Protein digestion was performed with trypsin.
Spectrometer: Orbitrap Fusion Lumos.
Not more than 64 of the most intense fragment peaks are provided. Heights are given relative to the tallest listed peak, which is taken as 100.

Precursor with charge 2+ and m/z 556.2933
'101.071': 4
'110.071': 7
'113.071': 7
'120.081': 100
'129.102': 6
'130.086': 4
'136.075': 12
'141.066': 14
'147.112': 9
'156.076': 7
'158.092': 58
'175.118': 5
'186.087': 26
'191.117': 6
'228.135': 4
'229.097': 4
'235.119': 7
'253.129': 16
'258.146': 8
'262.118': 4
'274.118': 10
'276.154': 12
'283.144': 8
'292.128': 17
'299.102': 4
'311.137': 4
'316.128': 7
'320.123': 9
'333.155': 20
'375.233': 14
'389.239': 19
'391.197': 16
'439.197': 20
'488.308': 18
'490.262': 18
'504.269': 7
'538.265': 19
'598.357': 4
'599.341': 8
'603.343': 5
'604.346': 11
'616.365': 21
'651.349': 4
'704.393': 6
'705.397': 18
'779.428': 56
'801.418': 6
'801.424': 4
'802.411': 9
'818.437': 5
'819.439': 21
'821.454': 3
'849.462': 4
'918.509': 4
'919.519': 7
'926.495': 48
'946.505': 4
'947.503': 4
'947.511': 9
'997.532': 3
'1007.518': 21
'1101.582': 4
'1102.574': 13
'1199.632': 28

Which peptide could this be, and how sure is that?
- NAFYQVIEK - 99%

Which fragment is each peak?
* 147.112 = y1
* 276.154 = y2
* 389.239 = y3
* 488.308 = y4
* 616.365 = y5
* 779.428 = y6
* 926.495 = y7
* 997.532 = y8
* 186.087 = b2
* 333.155 = b3
* 129.102 = y1-18
* 130.086 = y1-17
* 258.146 = y2-18
* 598.357 = y5-18
* 599.341 = y5-17
* 490.262 = y8-18(2+)
* 316.128 = b3-17
* 158.092 = a2
* 228.135 = internal QV
* 283.144 = internal FY-28
* 292.128 = internal YQ
* 311.137 = internal FY
* 391.197 = internal YQV
* 439.197 = internal FYQ
* 538.265 = internal FYQV
* 101.071 = imm(Q)
* 120.081 = imm(F)
* 136.075 = imm(Y)

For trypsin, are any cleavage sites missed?
There are none.

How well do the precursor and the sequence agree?
+1.0 ppm, based on a calculated m/z of 556.2928.

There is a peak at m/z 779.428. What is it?
m/z 779.428 is due to y6, that is, the last 6 residues (YQVIEK), charge 1+.

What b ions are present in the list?
b2 and b3.